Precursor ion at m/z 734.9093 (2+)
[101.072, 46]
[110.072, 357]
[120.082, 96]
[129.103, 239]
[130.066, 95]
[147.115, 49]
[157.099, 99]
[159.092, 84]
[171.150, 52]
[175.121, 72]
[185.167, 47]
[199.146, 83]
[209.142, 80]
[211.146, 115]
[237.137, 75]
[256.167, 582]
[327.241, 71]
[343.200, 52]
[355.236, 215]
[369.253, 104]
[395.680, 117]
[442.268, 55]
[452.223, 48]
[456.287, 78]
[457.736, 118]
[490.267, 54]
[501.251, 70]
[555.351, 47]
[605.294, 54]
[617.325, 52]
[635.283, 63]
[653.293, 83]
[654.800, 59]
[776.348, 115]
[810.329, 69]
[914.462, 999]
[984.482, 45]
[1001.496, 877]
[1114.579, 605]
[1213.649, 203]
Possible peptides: {"GVVVLSPAEEELAR": "almost certain, 99%"}
Modifications: none
Molecular formula: C64H109N17O22
Error: +7.3 ppm
Matched intensity: 68%
Ions assigned:
[101.072, 46] = ?
[110.072, 357] = ?
[120.082, 96] = ?
[129.103, 239] = a(2)
[130.066, 95] = ?
[147.115, 49] = ?
[157.099, 99] = b(2)
[159.092, 84] = ?
[171.150, 52] = int VV-CO
[175.121, 72] = y(1)
[185.167, 47] = ?
[199.146, 83] = int VV
[209.142, 80] = ?
[211.146, 115] = ?
[237.137, 75] = ?
[256.167, 582] = b(3)
[327.241, 71] = a(4)
[343.200, 52] = ?
[355.236, 215] = b(4)
[369.253, 104] = ?
[395.680, 117] = ?
[442.268, 55] = ?
[452.223, 48] = ?
[456.287, 78] = ?
[457.736, 118] = y(8) 2+
[490.267, 54] = ?
[501.251, 70] = y(9) 2+
[555.351, 47] = b(6)
[605.294, 54] = ?
[617.325, 52] = y(5)
[635.283, 63] = ?
[653.293, 83] = ?
[654.800, 59] = ?
[776.348, 115] = ?
[810.329, 69] = ?
[914.462, 999] = y(8)
[984.482, 45] = ?
[1001.496, 877] = y(9)
[1114.579, 605] = y(10)
[1213.649, 203] = y(11)

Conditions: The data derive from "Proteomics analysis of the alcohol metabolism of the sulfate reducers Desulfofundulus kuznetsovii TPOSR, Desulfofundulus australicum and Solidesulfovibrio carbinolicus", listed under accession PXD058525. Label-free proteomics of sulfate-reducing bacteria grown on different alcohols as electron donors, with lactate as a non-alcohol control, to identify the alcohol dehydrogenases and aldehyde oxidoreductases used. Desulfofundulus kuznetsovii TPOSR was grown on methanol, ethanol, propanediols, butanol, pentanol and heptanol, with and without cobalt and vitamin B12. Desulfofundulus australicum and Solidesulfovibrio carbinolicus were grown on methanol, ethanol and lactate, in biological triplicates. Sample conditions: material: cells; genotype: wild type; treatment: electron donor: ethanol; dose: 20 mM; medium: sulfate basal medium with cobalt and vitamin B12; time: mid-exponential phase. Digestion: trypsin. These are HCD spectra acquired on Orbitrap Exploris 480.